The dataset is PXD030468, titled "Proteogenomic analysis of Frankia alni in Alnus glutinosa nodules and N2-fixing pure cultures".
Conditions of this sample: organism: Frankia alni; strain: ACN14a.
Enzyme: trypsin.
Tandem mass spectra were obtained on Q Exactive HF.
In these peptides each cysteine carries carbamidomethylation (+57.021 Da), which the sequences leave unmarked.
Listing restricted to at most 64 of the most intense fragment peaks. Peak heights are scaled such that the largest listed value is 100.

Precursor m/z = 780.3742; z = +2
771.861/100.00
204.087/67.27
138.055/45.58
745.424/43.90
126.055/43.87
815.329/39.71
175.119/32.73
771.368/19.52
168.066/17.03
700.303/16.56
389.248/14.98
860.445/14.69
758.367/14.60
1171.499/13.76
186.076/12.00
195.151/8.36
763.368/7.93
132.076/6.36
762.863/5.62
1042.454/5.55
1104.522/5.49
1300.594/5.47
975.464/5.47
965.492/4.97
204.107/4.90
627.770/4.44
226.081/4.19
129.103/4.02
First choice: NQGREDDNIETIR
P(correct): 99%
Formula: C61H102N22O26
Error: +0.2 ppm
Measured neutral mass: 1558.734 Da
Order taken from the database: N1-R4, N8-I9, T11-I12
Matched peaks: 175.119 y1 | 226.081 b2-NH3 | 389.248 y3 | 627.770 b11-H2O^2+ | 700.303 b6 | 745.424 y6 | 771.368 precursor-H2O^2+ | 771.861 precursor-NH3^2+ | 815.329 b7 | 860.445 y7 | 975.464 y8 | 1042.454 b9 | 1104.522 y9 | 1171.499 b10 | 1300.594 y11-NH3